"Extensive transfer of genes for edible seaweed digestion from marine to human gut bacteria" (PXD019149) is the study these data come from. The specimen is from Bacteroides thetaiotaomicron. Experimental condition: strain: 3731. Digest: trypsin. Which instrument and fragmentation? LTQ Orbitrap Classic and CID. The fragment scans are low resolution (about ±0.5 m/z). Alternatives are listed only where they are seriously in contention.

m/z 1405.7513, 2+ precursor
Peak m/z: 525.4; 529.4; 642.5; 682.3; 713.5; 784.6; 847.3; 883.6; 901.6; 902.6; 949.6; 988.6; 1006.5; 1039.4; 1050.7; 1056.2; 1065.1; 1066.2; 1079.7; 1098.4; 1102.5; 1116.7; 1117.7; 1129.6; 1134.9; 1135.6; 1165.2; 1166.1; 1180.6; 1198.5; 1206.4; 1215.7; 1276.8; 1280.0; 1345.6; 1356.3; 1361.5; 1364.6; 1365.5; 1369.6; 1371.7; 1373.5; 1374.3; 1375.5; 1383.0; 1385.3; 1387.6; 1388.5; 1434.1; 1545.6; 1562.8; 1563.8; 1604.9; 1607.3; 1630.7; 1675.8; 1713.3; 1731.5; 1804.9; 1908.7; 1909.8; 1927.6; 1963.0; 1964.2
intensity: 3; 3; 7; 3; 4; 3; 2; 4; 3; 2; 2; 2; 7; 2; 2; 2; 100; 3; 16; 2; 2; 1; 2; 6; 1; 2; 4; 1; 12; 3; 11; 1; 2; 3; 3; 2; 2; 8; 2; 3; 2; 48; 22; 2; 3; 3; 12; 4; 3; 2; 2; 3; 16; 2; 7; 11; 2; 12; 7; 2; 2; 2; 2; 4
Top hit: (-17.03)-QQELAEPQVEAPVEVTPVVAAPVTTPK (0.99)
PTMs: cyclisation to pyroglutamate on the N-terminus
Molecular formula: C126H204N30O42
Calculated mass: 2809.4749 Da
Precursor error: +4.7 ppm
Explained intensity: 57%
Order not fixed by the main ion series: Q1-L4, P7-V9, P12-V15, P17-V18, P22-K27
Ion assignments: 525.4 a5 | 642.5 y6 | 682.3 b6 | 713.5 y7 | 784.6 y8 | 883.6 y9 | 988.6 b9-H2O | 1006.5 b9 | 1065.1 y21^2 | 1079.7 y11 | 1129.6 y22^2 | 1165.2 y23^2 | 1180.6 y12 | 1206.4 b11 | 1604.9 y16 | 1630.7 b15 | 1675.8 y17 | 1731.5 b16 | 1804.9 y18